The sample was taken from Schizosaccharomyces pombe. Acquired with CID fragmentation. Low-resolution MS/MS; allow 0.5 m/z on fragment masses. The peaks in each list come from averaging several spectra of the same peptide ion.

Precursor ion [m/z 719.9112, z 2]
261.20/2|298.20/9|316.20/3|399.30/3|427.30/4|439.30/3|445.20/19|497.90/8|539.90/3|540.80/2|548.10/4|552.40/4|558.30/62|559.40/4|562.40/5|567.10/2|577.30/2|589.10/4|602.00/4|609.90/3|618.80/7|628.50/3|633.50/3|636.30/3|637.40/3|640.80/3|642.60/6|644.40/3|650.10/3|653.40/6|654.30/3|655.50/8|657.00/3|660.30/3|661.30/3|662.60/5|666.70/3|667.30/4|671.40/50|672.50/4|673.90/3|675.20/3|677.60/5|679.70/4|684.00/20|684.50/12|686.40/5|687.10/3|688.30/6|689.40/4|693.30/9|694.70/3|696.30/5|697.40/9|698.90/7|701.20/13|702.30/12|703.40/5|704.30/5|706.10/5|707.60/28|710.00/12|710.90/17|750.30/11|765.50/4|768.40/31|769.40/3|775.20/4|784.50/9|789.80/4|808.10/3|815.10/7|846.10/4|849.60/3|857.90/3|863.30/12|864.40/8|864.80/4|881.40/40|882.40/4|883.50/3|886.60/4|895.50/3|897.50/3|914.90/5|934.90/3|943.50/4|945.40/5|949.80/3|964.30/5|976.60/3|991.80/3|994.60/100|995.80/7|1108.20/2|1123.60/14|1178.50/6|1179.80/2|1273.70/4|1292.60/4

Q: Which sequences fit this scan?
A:
- DSIEPLLLPTVNK 99%

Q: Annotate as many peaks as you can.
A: 994.60 y9 | 558.30 y5 | 671.40 y6 | 881.40 b8 | 768.40 b7 | 445.20 b4 | 710.90 precursor-H2O 2+ | 1123.60 y10 | 750.30 b7-H2O | 784.50 y7 | 298.20 b3-H2O | 655.50 b6 | 497.90 y9 2+ | 672.50 y6 isotope | 882.40 b8 isotope | 559.40 y5 isotope | 1292.60 b12 | 637.40 b6-H2O | 769.40 b7 isotope | 316.20 b3 | 897.50 y8 | 976.60 y9-H2O | 261.20 y2

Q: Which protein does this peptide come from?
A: Protein mss51 (mss51, Q9UTB4), residues 327 to 339.